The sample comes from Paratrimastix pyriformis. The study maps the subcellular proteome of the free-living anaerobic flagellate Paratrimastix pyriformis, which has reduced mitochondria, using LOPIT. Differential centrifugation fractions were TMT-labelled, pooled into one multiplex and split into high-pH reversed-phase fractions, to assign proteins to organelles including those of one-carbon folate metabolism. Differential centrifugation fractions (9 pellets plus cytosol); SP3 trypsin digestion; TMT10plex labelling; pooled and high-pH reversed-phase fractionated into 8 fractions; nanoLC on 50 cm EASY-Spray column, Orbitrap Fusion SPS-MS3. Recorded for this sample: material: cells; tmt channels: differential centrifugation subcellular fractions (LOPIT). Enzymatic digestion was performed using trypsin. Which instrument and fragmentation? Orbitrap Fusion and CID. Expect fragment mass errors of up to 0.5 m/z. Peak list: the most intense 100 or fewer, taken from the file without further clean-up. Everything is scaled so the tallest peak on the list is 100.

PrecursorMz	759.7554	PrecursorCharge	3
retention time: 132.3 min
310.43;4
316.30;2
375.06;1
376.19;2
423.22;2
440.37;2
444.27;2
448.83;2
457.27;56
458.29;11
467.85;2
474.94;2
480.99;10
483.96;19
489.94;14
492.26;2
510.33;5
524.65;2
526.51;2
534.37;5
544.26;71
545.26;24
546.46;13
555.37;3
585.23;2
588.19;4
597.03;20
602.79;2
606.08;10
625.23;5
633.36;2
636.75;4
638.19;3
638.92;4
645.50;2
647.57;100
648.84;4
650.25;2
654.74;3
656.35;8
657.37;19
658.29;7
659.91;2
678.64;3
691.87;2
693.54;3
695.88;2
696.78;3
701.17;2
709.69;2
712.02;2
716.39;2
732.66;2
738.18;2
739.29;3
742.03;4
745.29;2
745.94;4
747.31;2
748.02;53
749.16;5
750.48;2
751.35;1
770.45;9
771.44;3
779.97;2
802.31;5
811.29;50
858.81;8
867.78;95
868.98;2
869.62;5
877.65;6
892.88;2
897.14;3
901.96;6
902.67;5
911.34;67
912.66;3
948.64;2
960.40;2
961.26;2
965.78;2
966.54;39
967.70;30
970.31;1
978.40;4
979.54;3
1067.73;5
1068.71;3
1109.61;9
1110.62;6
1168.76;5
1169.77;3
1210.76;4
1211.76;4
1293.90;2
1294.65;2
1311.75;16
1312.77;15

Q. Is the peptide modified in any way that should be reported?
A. Yes: a TMT 6/10/11-plex tag on the N-terminus.

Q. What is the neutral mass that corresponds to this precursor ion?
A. 2276.244 Da; that is (m/z − 1.00728) times 3.

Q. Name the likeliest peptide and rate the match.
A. (tmt)-TITGFQTMTTPVLLSPGQR - 99%

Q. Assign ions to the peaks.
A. 457.27 (y4+); 544.26 (y5+); 657.37 (y6+); 770.45 (y7+); 869.62 (y8+); 966.54 (y9+); 483.96 (y9++); 1067.73 (y10+); 534.37 (y10++); 1168.76 (y11+); 444.27 (b2+); 489.94 (b7++); 1109.61 (b8+); 1210.76 (b9+); 606.08 (b9++); 1311.75 (b10+); 656.35 (b10++); 811.29 (b13++); 867.78 (b14++); 911.34 (b15++); 597.03 (b9-H2O++); 647.57 (b10-H2O++); 458.29 (y4+ isotope); 658.29 (y6+ isotope); 771.44 (y7+ isotope); 967.70 (y9+ isotope); 1068.71 (y10+ isotope); 1110.62 (b8+ isotope); 1169.77 (y11+ isotope); 1312.77 (b10+ isotope)

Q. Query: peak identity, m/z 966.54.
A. The ion observed at m/z 966.54 is y9+. It represents the last 9 residues (PVLLSPGQR), charge 1+.

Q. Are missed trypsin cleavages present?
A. Missed cleavages: none.

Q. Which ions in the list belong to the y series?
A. y4, y5, y6, y7, y8, y9, y10 and y11.